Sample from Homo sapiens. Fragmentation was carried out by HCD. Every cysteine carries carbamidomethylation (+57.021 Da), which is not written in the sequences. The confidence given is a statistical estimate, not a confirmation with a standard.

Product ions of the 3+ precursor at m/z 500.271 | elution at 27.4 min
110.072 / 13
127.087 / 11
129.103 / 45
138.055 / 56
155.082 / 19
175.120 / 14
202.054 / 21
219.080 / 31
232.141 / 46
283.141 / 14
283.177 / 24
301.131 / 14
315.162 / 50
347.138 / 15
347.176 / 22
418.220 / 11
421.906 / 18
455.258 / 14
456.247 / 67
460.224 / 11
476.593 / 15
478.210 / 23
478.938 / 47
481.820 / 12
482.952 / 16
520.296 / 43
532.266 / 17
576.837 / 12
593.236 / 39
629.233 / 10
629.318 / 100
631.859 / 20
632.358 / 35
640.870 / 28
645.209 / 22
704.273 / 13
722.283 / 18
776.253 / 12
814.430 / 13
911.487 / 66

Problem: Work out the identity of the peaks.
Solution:
- b(2)-CH4SO, 155.082
- y(1), 175.120
- b(2), 219.080
- b(3)-CH4SO, 283.141
- KPG internal, 283.177
- y(5)²⁺, 315.162
- b(3), 347.138
- y(3), 418.220
- y(8)²⁺, 456.247
- b(4), 460.224
- y(12)³⁺, 476.593
- parent-CH4SO³⁺, 478.938
- y(9)²⁺, 520.296
- y(4), 532.266
- y(10)²⁺, 576.837
- y(5), 629.318
- y(11)-NH3²⁺, 632.358
- y(11)²⁺, 640.870
- y(7), 814.430
- y(8), 911.487

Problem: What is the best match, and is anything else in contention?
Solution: AM(+15.99)QLKPGKPNGWR (confidence 0.99)